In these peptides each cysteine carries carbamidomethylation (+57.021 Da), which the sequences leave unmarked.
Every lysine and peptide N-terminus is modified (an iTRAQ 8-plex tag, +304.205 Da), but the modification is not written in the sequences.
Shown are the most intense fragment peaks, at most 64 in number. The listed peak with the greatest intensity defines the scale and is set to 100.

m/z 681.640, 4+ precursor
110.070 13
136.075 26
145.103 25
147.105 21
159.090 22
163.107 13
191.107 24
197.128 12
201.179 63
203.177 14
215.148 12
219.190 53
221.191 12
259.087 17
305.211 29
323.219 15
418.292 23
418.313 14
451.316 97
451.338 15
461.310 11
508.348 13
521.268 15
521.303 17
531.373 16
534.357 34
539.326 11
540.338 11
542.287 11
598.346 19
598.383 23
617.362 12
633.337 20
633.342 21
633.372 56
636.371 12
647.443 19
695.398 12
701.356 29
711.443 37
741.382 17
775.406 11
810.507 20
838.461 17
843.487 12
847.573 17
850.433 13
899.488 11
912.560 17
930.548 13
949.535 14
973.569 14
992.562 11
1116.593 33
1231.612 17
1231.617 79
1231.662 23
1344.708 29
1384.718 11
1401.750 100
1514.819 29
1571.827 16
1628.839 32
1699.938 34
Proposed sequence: RGDPVTADDLGLGGALTVLM(+15.99)K (very strong, 99%)
Formula: C104[13C]14H203N31[15N]2O37S
Monoisotopic mass: 2722.5149 Da
Share of listed intensity explained: 47%
Observed mass: 2722.531 Da
Peak labels:
110.070 13 unassigned
136.075 26 unassigned
145.103 25 unassigned
147.105 21 unassigned
159.090 22 unassigned
163.107 13 unassigned
191.107 24 unassigned
197.128 12 int PV
201.179 63 unassigned
203.177 14 unassigned
215.148 12 unassigned
219.190 53 unassigned
221.191 12 unassigned
259.087 17 unassigned
305.211 29 tag ion
323.219 15 unassigned
418.292 23 unassigned
418.313 14 unassigned
451.316 97 y1
451.338 15 unassigned
461.310 11 b1
508.348 13 unassigned
521.268 15 unassigned
521.303 17 unassigned
531.373 16 unassigned
534.357 34 y2-CH4SO
539.326 11 y7-H2O^2
540.338 11 unassigned
542.287 11 unassigned
598.346 19 y2
598.383 23 unassigned
617.362 12 unassigned
633.337 20 unassigned
633.342 21 unassigned
633.372 56 b3
636.371 12 unassigned
647.443 19 unassigned
695.398 12 unassigned
701.356 29 b11^2
711.443 37 y3
741.382 17 unassigned
775.406 11 unassigned
810.507 20 y4
838.461 17 unassigned
843.487 12 unassigned
847.573 17 unassigned
850.433 13 b15^2
899.488 11 unassigned
912.560 17 unassigned
930.548 13 b6
949.535 14 unassigned
973.569 14 unassigned
992.562 11 unassigned
1116.593 33 b8
1231.612 17 unassigned
1231.617 79 b9
1231.662 23 unassigned
1344.708 29 b10
1384.718 11 b11-NH3
1401.750 100 b11
1514.819 29 b12
1571.827 16 b13
1628.839 32 b14
1699.938 34 unassigned

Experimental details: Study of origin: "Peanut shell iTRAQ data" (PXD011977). The origin of the sample is Arachis hypogaea. Sample conditions: run type: fraction series; material: shell; extract: high-pH reversed-phase peptide fraction; itraq channels: mixed treatment conditions. enzyme=trypsin. Acquisition instrument: TripleTOF 5600.